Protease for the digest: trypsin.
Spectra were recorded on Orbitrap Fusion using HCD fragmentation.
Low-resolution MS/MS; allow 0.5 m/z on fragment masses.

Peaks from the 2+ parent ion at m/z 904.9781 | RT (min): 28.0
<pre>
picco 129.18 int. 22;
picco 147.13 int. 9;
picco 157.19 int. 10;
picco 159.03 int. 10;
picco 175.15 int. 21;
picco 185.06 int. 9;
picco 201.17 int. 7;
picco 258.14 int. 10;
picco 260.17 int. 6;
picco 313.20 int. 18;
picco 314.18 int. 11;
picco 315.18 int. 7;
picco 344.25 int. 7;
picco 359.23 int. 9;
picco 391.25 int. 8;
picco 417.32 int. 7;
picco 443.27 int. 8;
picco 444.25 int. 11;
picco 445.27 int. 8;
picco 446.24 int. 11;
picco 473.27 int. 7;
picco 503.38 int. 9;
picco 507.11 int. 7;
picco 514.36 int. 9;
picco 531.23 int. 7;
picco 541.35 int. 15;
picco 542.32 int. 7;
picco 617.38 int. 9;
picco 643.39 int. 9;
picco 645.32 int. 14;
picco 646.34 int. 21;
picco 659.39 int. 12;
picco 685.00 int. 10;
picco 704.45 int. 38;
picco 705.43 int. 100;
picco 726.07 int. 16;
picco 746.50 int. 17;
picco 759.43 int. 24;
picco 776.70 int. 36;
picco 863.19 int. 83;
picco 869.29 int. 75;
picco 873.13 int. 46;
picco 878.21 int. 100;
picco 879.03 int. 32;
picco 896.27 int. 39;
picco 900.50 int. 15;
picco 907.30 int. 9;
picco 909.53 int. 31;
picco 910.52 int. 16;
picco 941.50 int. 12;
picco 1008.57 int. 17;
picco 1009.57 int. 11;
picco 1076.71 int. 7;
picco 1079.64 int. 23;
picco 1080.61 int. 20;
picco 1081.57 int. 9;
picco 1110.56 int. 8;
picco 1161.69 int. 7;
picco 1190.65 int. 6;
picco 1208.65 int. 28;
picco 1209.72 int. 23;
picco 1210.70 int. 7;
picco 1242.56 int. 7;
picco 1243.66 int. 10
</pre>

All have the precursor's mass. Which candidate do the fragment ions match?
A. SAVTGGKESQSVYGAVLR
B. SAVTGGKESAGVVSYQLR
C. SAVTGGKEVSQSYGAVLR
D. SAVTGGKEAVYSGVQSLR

(D)
Totals of matched b and y ions: 9 for A, 10 for B, 9 for C and 15 for D.

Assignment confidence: 99%
Ion assignments: 175.15 -> y1, 503.38 -> y4, 659.39 -> y6, 746.50 -> y7, 909.53 -> y8, 1008.57 -> y9, 1079.64 -> y10, 1208.65 -> y11, 726.07 -> y14 2+, 776.70 -> y15 2+, 159.03 -> b2, 258.14 -> b3, 359.23 -> b4, 473.27 -> b6, 900.50 -> b10, 157.19 -> y1-H2O, 531.23 -> y10-H2O 2+, 896.27 -> p-H2O 2+, 910.52 -> y8 13C, 1009.57 -> y9 13C, 1080.61 -> y10 13C, 1209.72 -> y11 13C